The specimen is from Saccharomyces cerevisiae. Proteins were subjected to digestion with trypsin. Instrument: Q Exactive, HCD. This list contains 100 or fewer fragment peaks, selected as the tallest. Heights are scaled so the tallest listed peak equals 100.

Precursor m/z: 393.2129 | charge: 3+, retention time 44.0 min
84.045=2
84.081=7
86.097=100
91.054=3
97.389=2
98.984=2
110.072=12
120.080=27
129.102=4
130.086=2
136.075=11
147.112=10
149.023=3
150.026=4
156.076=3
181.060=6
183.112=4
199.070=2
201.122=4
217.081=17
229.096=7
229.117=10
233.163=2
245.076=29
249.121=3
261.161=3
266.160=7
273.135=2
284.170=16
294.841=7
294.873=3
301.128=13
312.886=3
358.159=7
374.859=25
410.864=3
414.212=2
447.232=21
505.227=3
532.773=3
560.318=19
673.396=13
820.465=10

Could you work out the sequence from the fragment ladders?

Precursor m/z 393.2129, charge 3+, neutral mass 1176.617 Da.

y ladder from the C-terminus, baseline water + proton = 19.018:
y1 147.112: +128.094 = K
y2 284.170: +137.058 = H
y3 447.232: +163.062 = Y
y4 560.318: +113.086 = L/I
y5 673.396: +113.078 = L/I
y6 820.465: +147.069 = F
Taking the last y ion from MH+ leaves 357.16 = a gap that this step does not resolve

Reading the b ions from the N-terminus, with a proton (1.007) as the start:
b2 229.117: +228.110 = a gap (could be D + L/I, or E + V, or M + P, in either order)
b3 358.159: +129.042 = E
b4 505.227: +147.068 = F

Reading, N- to C-terminus: [228.110]EFLLYHK (unresolved stretches are given as masses). L = Leu or Ile.

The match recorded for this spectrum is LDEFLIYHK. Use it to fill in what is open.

228.110 = LD (calculated 228.111)
Peptide mass: 1176.618 Da (calculated).

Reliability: 99%
Matched peaks:
147.112 → y1 +K
284.170 → y2 +H
447.232 → y3 +Y
560.318 → y4 +I
673.396 → y5 +L
820.465 → y6 +F
532.773 → y8²⁺ +DE
229.117 → b2 +LD
358.159 → b3 +E
505.227 → b4 +F
129.102 → y1-H2O
130.086 → y1-NH3
266.160 → y2-H2O
201.122 → a2
217.081 → DE-CO internal
233.163 → FL-CO internal
245.076 → DE internal
261.161 → FL internal
273.135 → YH-CO internal
301.128 → YH internal
414.212 → IYH internal
84.045 → E-H2O immonium
84.081 → K-NH3 immonium
86.097 → L/I immonium
110.072 → H immonium
120.080 → F immonium
136.075 → Y immonium